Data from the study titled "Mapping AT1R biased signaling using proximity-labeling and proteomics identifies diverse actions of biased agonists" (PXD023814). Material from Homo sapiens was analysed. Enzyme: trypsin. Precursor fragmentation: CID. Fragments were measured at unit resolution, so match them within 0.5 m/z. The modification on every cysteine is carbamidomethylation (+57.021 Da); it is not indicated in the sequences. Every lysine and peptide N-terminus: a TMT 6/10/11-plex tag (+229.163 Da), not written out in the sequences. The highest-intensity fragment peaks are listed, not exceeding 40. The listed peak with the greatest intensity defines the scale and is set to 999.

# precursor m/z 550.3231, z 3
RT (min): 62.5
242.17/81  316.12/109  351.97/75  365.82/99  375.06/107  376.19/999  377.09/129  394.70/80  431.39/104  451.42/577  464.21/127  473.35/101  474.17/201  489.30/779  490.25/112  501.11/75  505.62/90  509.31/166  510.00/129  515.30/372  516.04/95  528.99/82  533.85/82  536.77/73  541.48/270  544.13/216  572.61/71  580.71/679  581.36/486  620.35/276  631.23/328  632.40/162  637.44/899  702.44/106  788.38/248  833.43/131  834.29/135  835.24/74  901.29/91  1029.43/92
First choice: QDMLALQMIK
Reliability: very strong
Modifications: only the fixed ones
Elemental formula: C67[13C]8H131N15[15N]2O19S2
Monoisotopic mass: 1647.9458 Da
Precursor mass error: +1.0 ppm
Matched intensity: 61%
Bond coverage: 6 of 9
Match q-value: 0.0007
Protein's organism: Homo sapiens
Precursor neutral mass: 1647.947 Da
Stretches of unproven order: Q1-D2, M3-A5
Fragment annotation: 376.19 is y(1) | 637.44 is b(9)++ | 489.30 is y(2) | 580.71 is b(8)++ | 451.42 is b(6)++ | 515.30 is b(7)++ | 620.35 is y(3) | 788.38 is b(5) | 377.09 is y(1) isotope | 490.25 is y(2) isotope | 431.39 is y(5)++ | 473.35 is b(2) | 1029.43 is b(7) | 901.29 is b(6) | 394.70 is b(5)++